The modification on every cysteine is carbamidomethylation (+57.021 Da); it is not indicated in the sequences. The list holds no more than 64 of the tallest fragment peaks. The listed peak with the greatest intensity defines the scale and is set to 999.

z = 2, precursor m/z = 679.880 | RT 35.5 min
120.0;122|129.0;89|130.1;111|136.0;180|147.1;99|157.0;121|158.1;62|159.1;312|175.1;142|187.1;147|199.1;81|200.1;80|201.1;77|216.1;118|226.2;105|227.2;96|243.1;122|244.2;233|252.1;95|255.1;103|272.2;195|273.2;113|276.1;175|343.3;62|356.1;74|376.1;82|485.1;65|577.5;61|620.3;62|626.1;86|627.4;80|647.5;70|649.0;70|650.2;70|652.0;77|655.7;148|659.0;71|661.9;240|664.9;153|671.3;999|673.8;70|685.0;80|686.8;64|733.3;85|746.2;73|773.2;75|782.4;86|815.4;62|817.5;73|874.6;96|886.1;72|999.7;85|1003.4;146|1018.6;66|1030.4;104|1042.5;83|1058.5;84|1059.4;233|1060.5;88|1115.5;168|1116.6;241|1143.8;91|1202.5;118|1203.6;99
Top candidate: RSPVGEFLLAGGR
Confidence: 99%
Chemical formula: C60H99N19O17
Calculated monoisotopic mass: 1357.7466 Da
Bonds covered: 6 of 12
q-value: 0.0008
Source protein: Tuberin (TSC2, P49815)
Position in protein: 1044-1056
Organism: Homo sapiens
Identified fragments: 175.1 (y1), 733.3 (y7), 1018.6 (y10), 1115.5 (y11), 1202.5 (y12), 244.2 (b2), 626.1 (b6), 773.2 (b7), 157.0 (y1-H2O), 343.3 (y4-NH3), 226.2 (b2-H2O), 129.0 (a1), 216.1 (a2), 1042.5 (a10), 671.3 (p-H2O^2), 120.0 (imm. F), 1203.6 (y12 13C)

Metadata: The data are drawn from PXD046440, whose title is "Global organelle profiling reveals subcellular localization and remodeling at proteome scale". Species listed for the study: Homo sapiens and Human coronavirus OC43. Conditions of this sample: strain: HEK293; material: cells. enzyme=trypsin. Acquisition: HCD on Orbitrap Fusion Lumos. Fragments were measured at unit resolution, so match them within 0.5 m/z.